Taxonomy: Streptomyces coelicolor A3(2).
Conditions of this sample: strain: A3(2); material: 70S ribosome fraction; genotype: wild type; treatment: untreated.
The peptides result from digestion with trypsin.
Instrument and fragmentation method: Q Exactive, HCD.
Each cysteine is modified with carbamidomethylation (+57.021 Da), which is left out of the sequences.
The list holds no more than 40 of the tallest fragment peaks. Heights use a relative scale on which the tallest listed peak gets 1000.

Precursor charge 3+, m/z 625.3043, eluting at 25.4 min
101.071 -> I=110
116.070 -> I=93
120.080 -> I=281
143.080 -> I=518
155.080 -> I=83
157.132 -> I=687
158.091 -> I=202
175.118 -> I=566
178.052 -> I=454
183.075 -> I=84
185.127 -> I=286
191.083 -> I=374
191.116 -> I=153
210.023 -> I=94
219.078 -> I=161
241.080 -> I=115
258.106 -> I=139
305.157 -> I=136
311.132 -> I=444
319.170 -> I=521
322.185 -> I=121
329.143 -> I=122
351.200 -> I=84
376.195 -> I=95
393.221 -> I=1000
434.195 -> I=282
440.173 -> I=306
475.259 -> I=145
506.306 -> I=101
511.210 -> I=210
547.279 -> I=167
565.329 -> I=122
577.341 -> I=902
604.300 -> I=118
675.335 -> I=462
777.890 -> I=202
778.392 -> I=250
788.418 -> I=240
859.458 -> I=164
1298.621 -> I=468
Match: SMTPGERQEPTIIN(deam)GSR
ID confidence: good
Next best: -
PTMs: deamidation on N14
Elemental formula: C76H128N24O29S
Precursor mass error: -4.7 ppm
Source protein: Signal recognition particle protein (ffh, O69874)
Protein positions: 419-435
Protein's organism: Streptomyces coelicolor
Peak annotations: {"175.118": "y1", "319.170": "y3", "191.083": "a2", "434.195": "y4", "778.392": "y14++ 13C", "777.890": "y14++", "158.091": "y1-NH3", "547.279": "y5", "219.078": "b2", "101.071": "immonium Q"}